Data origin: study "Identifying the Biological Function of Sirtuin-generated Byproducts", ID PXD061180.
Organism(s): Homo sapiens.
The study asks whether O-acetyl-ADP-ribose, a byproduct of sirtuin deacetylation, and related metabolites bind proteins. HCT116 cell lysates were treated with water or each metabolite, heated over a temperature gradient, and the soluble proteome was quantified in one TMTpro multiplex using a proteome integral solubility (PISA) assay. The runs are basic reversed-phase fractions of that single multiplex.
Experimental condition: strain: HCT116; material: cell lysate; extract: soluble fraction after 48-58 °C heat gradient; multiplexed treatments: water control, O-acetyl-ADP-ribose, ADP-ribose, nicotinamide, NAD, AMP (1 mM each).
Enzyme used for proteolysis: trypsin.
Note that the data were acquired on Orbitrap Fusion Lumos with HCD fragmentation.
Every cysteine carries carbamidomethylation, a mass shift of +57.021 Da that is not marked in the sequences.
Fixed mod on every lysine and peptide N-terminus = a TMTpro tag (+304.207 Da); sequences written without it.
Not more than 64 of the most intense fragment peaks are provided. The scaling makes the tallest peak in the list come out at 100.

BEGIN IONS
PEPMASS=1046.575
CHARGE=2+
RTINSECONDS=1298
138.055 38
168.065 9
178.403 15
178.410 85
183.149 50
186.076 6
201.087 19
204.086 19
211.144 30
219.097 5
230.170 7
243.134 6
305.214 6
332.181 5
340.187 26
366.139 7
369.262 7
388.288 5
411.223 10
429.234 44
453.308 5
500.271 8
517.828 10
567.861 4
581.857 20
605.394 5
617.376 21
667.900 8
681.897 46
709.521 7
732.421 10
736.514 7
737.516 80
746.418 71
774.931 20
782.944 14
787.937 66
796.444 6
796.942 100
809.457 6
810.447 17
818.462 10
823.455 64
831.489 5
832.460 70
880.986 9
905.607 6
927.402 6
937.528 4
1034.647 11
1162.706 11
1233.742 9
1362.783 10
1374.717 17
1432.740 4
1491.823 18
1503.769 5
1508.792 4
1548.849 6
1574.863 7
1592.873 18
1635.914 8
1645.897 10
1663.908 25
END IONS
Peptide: KPAEQAEETAPIEA
Estimated probability: 99%
Modifications: only the fixed ones
Elemental formula: C79[13C]14H152N18[15N]4O31
Calculated mass: 2091.1345 Da
Intensity explained: 68%
Bond coverage: 11 of 13
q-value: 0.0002
Species: Homo sapiens
Measured neutral mass: 2091.135 Da
Residues whose order the peaks leave open: P2-A3, E13-A14
Annotated peaks:
219.097: y2
332.181: y3
429.234: y4
500.271: y5
737.516: b1
905.607: b3
1034.647: b4
1162.706: b5
1233.742: b6
1362.783: b7
681.897: b7²⁺
1491.823: b8
746.418: b8²⁺
1592.873: b9
796.942: b9²⁺
1663.908: b10
832.460: b10²⁺
880.986: b11²⁺
937.528: b12²⁺
201.087: y2-H2O
411.223: y4-H2O
1574.863: b9-H2O
787.937: b9-H2O²⁺
1645.897: b10-H2O
823.455: b10-H2O²⁺
709.521: a1
1635.914: a10
183.149: PI-CO internal
211.144: PI internal
243.134: IE internal
340.187: PIE internal
305.214: cleaved tag